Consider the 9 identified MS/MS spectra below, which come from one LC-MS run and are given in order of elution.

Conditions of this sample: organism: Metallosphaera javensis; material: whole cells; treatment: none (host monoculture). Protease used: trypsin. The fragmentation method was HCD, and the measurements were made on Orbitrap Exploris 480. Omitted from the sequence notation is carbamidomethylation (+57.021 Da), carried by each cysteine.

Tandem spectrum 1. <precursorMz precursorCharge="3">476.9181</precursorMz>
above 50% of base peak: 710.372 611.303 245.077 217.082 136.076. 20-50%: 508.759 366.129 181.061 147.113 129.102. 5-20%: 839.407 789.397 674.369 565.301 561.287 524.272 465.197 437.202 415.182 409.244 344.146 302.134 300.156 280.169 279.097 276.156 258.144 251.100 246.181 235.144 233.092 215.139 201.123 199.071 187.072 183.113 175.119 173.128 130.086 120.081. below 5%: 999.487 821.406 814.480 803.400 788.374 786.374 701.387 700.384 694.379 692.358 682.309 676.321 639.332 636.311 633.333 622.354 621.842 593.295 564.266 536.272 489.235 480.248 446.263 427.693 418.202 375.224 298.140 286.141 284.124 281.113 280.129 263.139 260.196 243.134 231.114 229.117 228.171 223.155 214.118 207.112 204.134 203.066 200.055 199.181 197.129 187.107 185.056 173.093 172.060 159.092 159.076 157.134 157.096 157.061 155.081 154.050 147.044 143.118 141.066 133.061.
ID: GEIIGGVEDVRER 90%
Mods: none
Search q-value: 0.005
Peak labels:
- 159.076: a2
- 175.119: y1
- 187.072: b2
- 280.169: y4(2+)
- 300.156: b3
- 480.248: y8(2+)
- 508.759: y9(2+)
- 565.301: y10(2+)
- 621.842: y11(2+)
- 786.374: y6-NH3
- 803.400: y6
- 999.487: y9-NH3
Likely also present: DEVSDYVK/2 at m/z 477.72, with y1 147.113, b2 245.077, y2 246.181, b3 344.146, y3 409.244, y4 524.272, y5 611.303, y6 710.372

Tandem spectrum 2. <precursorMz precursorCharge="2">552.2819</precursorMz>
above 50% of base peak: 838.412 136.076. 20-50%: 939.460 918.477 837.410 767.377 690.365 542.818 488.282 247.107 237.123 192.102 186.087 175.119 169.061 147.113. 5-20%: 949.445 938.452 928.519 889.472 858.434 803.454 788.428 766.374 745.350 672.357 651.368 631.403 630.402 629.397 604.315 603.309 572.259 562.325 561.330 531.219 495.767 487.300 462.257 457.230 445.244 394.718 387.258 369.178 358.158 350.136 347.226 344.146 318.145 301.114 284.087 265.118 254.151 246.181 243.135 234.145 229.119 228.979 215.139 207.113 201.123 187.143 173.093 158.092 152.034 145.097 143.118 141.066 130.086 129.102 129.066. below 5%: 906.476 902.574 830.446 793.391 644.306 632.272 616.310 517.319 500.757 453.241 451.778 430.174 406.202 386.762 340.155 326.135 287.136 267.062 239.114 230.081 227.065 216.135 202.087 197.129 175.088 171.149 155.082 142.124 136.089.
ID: GQDLEVDISK 99%
Mods: none
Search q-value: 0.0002
Peak labels:
- 129.102: y1-H2O
- 130.086: y1-NH3
- 147.113: y1
- 158.092: a2
- 169.061: b2-NH3
- 186.087: b2
- 216.135: y2-H2O
- 234.145: y2
- 284.087: b3-NH3
- 301.114: b3
- 326.135: int EVD-H2O
- 344.146: int EVD
- 347.226: y3
- 457.230: int DLEV
- 462.257: y4
- 561.330: y5
- 672.357: y6-H2O
- 690.365: y6
- 803.454: y7
- 918.477: y8
Likely also present: YTAYDALER/2 at m/z 551.26, with y1 175.119, b2 265.118, y4 488.282, y5 603.309, y6 766.374, y7 837.410

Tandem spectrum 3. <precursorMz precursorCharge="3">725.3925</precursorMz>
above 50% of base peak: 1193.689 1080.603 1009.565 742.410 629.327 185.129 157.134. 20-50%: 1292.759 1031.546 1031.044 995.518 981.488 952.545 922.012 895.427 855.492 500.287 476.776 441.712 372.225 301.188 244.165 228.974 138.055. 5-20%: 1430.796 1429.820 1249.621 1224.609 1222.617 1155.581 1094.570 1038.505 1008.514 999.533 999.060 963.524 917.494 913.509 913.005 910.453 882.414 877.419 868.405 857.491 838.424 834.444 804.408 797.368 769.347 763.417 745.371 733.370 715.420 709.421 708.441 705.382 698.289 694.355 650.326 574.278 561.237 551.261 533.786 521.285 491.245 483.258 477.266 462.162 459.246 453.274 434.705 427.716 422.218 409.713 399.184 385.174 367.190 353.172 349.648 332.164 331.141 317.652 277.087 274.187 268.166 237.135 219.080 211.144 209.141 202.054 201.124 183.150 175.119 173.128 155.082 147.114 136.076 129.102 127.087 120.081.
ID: LAM[Oxidation]EGQVHVIAGPLLEQAGPK 99%
Mods: oxidation on M3
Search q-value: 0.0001
Peak labels:
- 127.087: int GP-CO
- 129.102: y1-H2O
- 147.114: y1
- 155.082: int GP
- 157.134: a2
- 183.150: int PL-CO
- 185.129: b2
- 209.141: int VH-CO
- 211.144: int PL
- 219.080: int AM[Oxidation]
- 237.135: int VH
- 244.165: y2
- 268.166: b3-CH4SO
- 277.087: int M[Oxidation]E
- 301.188: y3
- 332.164: b3
- 372.225: y4
- 422.218: int GQVH
- 441.712: b8(2+)
- 453.274: int PLLE
- 462.162: int M[Oxidation]EGQ
- 476.776: y9(2+)
- 483.258: y5-NH3
- 491.245: b9(2+)
- 500.287: y5
- 629.327: y6
- 715.420: y14(2+)
- 742.410: y7
- 855.492: y8
- 857.491: y17(2+)
- 882.414: b8
- 913.005: y18-H2O(2+)
- 913.509: y18-H2O(2+)+i
- 922.012: y18(2+)
- 952.545: y9
- 963.524: y19-CH4SO(2+)
- 981.488: b9
- 995.518: y19(2+)
- 1009.565: y10
- 1031.044: y20(2+)
- 1031.546: y20(2+)+i
- 1080.603: y11
- 1094.570: b10
- 1193.689: y12
- 1222.617: b12
- 1292.759: y13
- 1429.820: y14

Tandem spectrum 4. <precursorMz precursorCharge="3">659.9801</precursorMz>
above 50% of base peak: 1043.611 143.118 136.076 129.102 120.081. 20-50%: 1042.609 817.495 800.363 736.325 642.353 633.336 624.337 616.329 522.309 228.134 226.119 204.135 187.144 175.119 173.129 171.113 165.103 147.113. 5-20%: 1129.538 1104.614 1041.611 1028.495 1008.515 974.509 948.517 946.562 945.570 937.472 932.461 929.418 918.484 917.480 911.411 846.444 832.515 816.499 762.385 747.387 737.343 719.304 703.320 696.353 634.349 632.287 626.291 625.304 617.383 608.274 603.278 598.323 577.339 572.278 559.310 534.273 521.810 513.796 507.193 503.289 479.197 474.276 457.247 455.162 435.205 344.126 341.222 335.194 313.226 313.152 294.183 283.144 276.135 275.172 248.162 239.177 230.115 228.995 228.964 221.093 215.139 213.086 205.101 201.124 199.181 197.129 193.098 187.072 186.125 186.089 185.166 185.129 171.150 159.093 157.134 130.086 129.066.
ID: KYDSNQITVEPMDYFK 99%
Mods: none
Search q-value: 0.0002
Peak labels:
- 120.081: imm F
- 129.102: y1-H2O
- 130.086: y1-NH3
- 136.076: imm Y
- 147.113: y1
- 294.183: y2
- 457.247: y3
- 507.193: int PMDY
- 572.278: y4
- 608.274: b5
- 703.320: y5
- 719.304: b6-NH3
- 736.325: b6
- 800.363: y6
- 911.411: y7-H2O
- 929.418: y7
- 932.461: b8-H2O
- 1028.495: y8
- 1129.538: y9

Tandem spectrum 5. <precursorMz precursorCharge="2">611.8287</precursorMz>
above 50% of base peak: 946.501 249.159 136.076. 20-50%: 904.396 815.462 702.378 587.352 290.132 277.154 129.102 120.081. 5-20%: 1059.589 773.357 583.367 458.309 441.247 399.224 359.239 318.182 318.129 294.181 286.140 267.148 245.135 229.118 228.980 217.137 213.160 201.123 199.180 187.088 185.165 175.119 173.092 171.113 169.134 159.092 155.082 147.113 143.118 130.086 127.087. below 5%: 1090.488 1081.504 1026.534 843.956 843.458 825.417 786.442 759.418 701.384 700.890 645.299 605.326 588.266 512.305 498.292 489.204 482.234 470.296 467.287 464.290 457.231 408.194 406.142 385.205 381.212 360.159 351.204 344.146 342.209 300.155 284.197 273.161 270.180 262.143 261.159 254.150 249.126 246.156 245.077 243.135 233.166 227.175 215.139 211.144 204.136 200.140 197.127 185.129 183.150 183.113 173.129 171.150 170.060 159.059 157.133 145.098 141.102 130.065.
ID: YIMLDEVIAR 99%
Mods: none
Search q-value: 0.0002
Peak labels:
- 136.076: imm Y
- 157.133: int IA-CO
- 175.119: y1
- 185.129: int IA
- 185.165: int VI-CO
- 201.123: int LD-CO
- 213.160: int VI
- 229.118: int LD
- 245.077: int DE
- 246.156: y2
- 249.159: a2
- 277.154: b2
- 284.197: int VIA
- 294.181: y5(2+)
- 344.146: int DEV
- 359.239: y3
- 360.159: int MLD
- 408.194: b3
- 457.231: int LDEV
- 458.309: y4
- 489.204: int MLDE
- 587.352: y5
- 702.378: y6
- 815.462: y7
- 946.501: y8
- 1059.589: y9

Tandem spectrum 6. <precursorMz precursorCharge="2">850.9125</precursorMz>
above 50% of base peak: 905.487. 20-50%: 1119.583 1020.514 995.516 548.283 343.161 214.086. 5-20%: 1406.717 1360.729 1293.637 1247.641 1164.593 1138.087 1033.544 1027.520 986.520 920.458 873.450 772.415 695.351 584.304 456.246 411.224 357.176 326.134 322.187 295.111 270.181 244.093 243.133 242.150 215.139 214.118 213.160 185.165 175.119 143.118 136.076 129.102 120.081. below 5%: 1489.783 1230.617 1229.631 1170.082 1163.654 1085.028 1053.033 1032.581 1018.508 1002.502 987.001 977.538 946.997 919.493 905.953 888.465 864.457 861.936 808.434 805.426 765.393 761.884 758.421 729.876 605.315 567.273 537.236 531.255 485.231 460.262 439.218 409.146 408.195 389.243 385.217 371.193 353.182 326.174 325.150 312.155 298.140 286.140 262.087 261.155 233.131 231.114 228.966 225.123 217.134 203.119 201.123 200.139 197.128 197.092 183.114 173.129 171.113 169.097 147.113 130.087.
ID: FM[Oxidation]IEMIDTLSEVEK 90%
Mods: oxidation on M2
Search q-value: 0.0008
Peak labels:
- 120.081: imm F
- 129.102: y1-H2O
- 130.087: y1-NH3
- 147.113: y1
- 231.114: b2-CH4SO
- 295.111: b2
- 408.195: b3
- 537.236: b4
- 695.351: y12-NH3(2+)
- 805.426: y7
- 920.458: y8
- 1033.544: y9
- 1164.593: y10
- 1293.637: y11
- 1406.717: y12

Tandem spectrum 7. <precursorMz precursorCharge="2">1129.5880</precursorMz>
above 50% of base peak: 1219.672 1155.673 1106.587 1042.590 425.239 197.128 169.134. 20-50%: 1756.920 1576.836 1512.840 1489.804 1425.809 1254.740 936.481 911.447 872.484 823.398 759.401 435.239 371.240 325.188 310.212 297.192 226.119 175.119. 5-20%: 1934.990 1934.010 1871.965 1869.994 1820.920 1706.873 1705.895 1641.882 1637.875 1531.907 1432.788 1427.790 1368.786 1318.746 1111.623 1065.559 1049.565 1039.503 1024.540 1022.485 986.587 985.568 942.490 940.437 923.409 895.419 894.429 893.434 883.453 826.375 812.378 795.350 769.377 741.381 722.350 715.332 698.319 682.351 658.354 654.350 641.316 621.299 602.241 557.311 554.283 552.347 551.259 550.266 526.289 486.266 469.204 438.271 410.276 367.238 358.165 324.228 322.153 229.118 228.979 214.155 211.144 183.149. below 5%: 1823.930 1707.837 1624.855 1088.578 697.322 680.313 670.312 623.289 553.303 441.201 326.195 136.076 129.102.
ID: GAPVLDESGNVIGIITTADLM[Oxidation]R 99%
Mods: oxidation on M21
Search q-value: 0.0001
Peak labels:
- 175.119: y1
- 226.119: b3
- 297.192: a4
- 310.212: int PVL
- 322.153: y2
- 325.188: b4
- 371.240: y3-CH4SO
- 410.276: a5
- 425.239: int PVLD
- 435.239: y3
- 438.271: b5
- 486.266: y4-CH4SO
- 550.266: y4
- 553.303: b6
- 554.283: int PVLDE
- 621.299: y5
- 641.316: int PVLDES
- 658.354: y6-CH4SO
- 722.350: y6
- 741.381: a8
- 759.401: y7-CH4SO
- 769.377: b8
- 823.398: y7
- 872.484: y8-CH4SO
- 923.409: b10-NH3
- 936.481: y8
- 940.437: b10
- 985.568: y9-CH4SO
- 1022.485: b11-NH3
- 1039.503: b11
- 1042.590: y10-CH4SO
- 1049.565: y9
- 1065.559: y20(2+)
- 1088.578: y10-H2O
- 1106.587: y10
- 1155.673: y11-CH4SO
- 1219.672: y11
- 1254.740: y12-CH4SO
- 1318.746: y12
- 1368.786: y13-CH4SO
- 1425.809: y14-CH4SO
- 1432.788: y13
- 1489.804: y14
- 1512.840: y15-CH4SO
- 1576.836: y15
- 1637.875: b17
- 1641.882: y16-CH4SO
- 1820.920: y17
- 1823.930: b19
- 1869.994: y18-CH4SO

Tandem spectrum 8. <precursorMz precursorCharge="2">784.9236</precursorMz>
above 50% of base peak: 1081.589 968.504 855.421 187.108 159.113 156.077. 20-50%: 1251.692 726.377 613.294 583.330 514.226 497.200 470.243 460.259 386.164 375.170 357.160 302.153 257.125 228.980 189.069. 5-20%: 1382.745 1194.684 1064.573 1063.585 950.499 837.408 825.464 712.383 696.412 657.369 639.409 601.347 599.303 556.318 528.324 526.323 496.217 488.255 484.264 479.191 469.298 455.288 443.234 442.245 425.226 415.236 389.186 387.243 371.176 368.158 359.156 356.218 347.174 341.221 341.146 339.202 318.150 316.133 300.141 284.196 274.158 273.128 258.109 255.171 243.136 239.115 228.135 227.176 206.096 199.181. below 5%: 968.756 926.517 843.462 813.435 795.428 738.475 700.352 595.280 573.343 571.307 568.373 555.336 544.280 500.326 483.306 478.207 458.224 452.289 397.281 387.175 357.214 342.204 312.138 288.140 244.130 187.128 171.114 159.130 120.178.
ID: SVMGLLLELVQETH 99%
Mods: none
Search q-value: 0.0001
Peak labels:
- 156.077: y1
- 159.113: a2
- 171.114: int GL
- 187.108: b2
- 189.069: int MG
- 199.181: int LL-CO
- 227.176: int LL
- 228.135: int VQ
- 239.115: y2-H2O
- 243.136: int LE
- 257.125: y2
- 258.109: int QE
- 284.196: int GLL
- 288.140: int VMG
- 300.141: b3-H2O
- 302.153: int MGL
- 318.150: b3
- 341.146: int QET-H2O
- 341.221: int LVQ
- 342.204: int ELV
- 347.174: a4
- 356.218: int LLE
- 357.160: b4-H2O
- 359.156: int QET
- 368.158: y3-H2O
- 375.170: b4
- 386.164: y3
- 397.281: int GLLL
- 415.236: int MGLL
- 455.288: int LELV
- 458.224: int VQET
- 460.259: a5
- 469.298: int LLLE
- 470.243: b5-H2O
- 488.255: b5
- 496.217: y4-H2O
- 497.200: y4-NH3
- 514.226: y4
- 583.330: b6-H2O
- 595.280: y5-H2O
- 613.294: y5
- 696.412: b7-H2O
- 726.377: y6
- 837.408: y7-H2O
- 843.462: b8
- 855.421: y7
- 950.499: y8-H2O
- 968.504: y8
- 1063.585: y9-H2O
- 1081.589: y9
- 1194.684: y10
- 1251.692: y11
- 1382.745: y12

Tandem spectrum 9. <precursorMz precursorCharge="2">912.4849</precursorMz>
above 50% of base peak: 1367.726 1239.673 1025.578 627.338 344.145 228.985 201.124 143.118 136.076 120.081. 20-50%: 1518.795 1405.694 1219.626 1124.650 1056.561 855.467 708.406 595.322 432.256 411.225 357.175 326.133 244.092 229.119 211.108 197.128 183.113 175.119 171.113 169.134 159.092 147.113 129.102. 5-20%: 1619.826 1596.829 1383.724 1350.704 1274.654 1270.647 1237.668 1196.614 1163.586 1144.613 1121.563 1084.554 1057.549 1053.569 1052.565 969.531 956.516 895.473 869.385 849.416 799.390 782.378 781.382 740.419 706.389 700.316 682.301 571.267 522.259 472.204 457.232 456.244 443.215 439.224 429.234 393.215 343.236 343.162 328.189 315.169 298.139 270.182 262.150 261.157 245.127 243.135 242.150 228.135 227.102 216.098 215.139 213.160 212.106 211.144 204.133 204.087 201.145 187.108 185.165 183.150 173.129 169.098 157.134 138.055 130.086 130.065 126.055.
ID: EVDIQDVIGFLYGLSR 99%
Mods: none
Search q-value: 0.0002
Peak labels:
- 120.081: imm F
- 136.076: imm Y
- 143.118: int IG-CO
- 171.113: int IG
- 175.119: y1
- 185.165: int VI-CO
- 201.124: a2
- 211.108: b2-H2O
- 213.160: int VI
- 216.098: int QD-CO
- 229.119: b2
- 242.150: int IQ
- 244.092: int QD
- 245.127: y2-NH3
- 262.150: y2
- 270.182: int VIG
- 326.133: b3-H2O
- 328.189: int VDI
- 343.162: int QDV
- 344.145: b3
- 357.175: int DIQ
- 429.234: a4
- 432.256: y4
- 439.224: b4-H2O
- 456.244: int VDIQ
- 457.232: b4
- 472.204: int DIQD
- 595.322: y5
- 682.301: b6-H2O
- 700.316: b6
- 708.406: y6
- 781.382: b7-H2O
- 799.390: b7
- 855.467: y7
- 895.473: y8-NH3
- 1025.578: y9
- 1124.650: y10
- 1239.673: y11
- 1350.704: y12-NH3
- 1367.726: y12